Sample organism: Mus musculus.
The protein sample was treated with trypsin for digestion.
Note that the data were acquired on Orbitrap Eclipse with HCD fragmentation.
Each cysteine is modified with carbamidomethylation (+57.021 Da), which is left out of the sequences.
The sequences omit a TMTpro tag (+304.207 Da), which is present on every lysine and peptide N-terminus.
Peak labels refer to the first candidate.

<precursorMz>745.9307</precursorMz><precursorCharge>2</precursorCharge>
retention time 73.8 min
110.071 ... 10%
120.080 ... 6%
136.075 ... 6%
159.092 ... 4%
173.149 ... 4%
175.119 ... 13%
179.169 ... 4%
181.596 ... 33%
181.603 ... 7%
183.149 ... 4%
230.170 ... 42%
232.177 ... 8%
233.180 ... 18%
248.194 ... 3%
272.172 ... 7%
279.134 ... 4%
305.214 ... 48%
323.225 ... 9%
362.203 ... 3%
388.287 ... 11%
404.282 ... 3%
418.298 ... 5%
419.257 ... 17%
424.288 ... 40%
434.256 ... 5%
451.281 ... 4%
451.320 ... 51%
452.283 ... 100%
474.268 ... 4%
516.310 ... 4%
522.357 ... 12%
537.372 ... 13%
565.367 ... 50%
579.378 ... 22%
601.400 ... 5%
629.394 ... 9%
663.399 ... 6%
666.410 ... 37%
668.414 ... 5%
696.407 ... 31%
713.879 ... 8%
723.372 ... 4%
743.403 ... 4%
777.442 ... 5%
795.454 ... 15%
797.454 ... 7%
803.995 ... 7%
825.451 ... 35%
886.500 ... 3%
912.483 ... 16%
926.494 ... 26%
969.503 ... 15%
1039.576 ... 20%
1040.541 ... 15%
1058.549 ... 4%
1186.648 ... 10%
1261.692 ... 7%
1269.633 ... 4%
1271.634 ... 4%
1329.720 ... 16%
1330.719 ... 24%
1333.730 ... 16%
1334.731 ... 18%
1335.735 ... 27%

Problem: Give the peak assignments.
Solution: 451.320 y1 | 522.357 y2 | 579.378 y3 | 666.410 y4 | 795.454 y5 | 926.494 y6 | 1039.576 y7 | 452.283 b1 | 565.367 b2 | 696.407 b3 | 825.451 b4 | 912.483 b5 | 969.503 b6 | 1040.541 b7 | 777.442 y5-H2O | 424.288 a1 | 537.372 a2 | 668.414 a3 | 797.454 a4 | 120.080 F immonium | 305.214 whole tag

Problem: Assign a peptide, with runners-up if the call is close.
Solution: FIMESGAK, 99%

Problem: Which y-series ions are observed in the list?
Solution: y1, y2, y3, y4, y5, y6 and y7.

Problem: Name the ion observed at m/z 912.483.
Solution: mz=912.483; ion=b5; description=the first 5 residues (FIMES), charge 1+

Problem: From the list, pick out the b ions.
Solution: b1, b2, b3, b4, b5, b6 and b7.

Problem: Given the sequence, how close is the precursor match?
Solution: The calculated m/z equals 745.9303; accordingly, the error equals +0.6 ppm.